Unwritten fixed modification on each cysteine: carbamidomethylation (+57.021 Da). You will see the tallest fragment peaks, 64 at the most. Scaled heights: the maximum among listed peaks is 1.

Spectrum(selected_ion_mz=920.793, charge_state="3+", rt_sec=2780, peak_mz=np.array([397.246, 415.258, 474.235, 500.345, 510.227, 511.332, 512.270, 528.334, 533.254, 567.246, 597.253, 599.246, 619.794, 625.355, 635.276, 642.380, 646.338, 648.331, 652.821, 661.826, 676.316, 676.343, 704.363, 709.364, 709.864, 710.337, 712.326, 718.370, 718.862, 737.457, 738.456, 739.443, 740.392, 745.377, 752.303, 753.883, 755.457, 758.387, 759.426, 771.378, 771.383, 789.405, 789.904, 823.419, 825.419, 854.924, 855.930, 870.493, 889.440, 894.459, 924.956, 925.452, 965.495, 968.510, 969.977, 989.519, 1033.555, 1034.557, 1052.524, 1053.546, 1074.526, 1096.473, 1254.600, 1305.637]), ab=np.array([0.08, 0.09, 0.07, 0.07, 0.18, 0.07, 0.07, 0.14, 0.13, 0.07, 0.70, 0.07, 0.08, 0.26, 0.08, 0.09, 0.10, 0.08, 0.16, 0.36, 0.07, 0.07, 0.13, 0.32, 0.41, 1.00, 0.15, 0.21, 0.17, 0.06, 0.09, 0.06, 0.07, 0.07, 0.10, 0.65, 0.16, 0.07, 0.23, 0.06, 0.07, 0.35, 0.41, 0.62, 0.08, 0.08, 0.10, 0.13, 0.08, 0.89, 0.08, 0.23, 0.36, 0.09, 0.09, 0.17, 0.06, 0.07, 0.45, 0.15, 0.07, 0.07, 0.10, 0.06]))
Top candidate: LITSLNLDYSDSIAAMSAAILSM(ox)SEK 0.99
Formula: C118H198N28O43S2
Monoisotopic mass: 2759.3609 Da
Matched intensity: 50%
Precursor neutral mass: 2759.357 Da
Explained peaks:
b4-H2O+ 397.246
b4+ 415.258
a5+ 500.345
y4+ 510.227
b5+ 528.334
y5-CH4SO+ 533.254
y5+ 597.253
b6-NH3+ 625.355
b6+ 642.380
y6-CH4SO+ 646.338
y6+ 710.337
b7-H2O+ 737.457
b7+ 755.457
y7-CH4SO+ 759.426
y7+ 823.419
b8+ 870.493
y8+ 894.459
y9+ 965.495
b9+ 1033.555
b9+ M+1 1034.557
y10+ 1052.524
y12+ 1254.600

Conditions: Sample from Flavobacterium sp. F52. Experimental condition: strain: DSM2064 (UW101); material: whole cells; medium: minimal A medium with glucose. The digestion used trypsin. The mass spectrometer used for acquisition was Orbitrap Fusion.